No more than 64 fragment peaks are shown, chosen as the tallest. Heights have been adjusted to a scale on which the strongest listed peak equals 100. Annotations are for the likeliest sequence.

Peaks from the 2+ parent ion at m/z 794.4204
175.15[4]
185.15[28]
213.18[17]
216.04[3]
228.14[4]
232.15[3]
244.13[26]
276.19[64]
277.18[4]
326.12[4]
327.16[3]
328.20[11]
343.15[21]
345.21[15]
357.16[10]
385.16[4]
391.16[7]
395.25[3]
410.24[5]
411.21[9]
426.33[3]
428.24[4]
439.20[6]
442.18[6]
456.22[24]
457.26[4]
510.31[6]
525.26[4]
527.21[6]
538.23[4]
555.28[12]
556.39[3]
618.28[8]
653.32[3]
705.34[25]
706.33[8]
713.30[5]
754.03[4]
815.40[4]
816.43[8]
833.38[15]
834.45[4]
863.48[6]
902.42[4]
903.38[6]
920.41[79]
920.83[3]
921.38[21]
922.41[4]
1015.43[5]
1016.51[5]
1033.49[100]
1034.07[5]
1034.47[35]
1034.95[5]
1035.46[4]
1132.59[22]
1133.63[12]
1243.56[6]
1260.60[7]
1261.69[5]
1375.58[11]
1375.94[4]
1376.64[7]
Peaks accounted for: y(1) 175.15; y(2) 276.19; y(3) 391.16; y(5) 618.28; y(6) 705.34; y(7) 833.38; y(8) 920.41; y(9) 1033.49; y(10) 1132.59; y(11) 1260.60; y(12) 1375.58; b(2) 213.18; b(3) 328.20; b(4) 456.22; b(5) 555.28; y(7)-18 815.40; y(7)-17 816.43; y(8)-18 902.42; y(8)-17 903.38; y(9)-18 1015.43; y(11)-17 1243.56; b(4)-17 439.20; b(5)-17 538.23; a(2) 185.15; a(4) 428.24; a(5) 527.21; b(4) isotope 457.26; b(5) isotope 556.39; y(6) isotope 706.33; y(7) isotope 834.45; y(10) isotope 1133.63; y(11) isotope 1261.69
Shortlist:
1. VIDQVLSQSNIDTR, almost certain
PTMs: none
Chemical formula: C66H114N20O25
Monoisotopic mass: 1586.8264 Da
Mass error: -0.1 ppm
Intensity explained: 68%
Bonds covered: 11 of 13
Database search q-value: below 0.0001
Observed mass: 1586.826 Da
Stretches of unproven order: V1-I2, N10-I11

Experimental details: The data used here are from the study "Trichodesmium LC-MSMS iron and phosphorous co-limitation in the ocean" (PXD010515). The sample comes from Trichodesmium erythraeum IMS101. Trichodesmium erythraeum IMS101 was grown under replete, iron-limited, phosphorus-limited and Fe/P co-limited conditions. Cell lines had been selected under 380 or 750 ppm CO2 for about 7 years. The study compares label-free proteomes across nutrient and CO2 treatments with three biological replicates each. Sample details: strain: IMS101. Enzyme: trypsin. Instrument of acquisition: Orbitrap Fusion. MS2 resolution: low (0.5 m/z tolerance).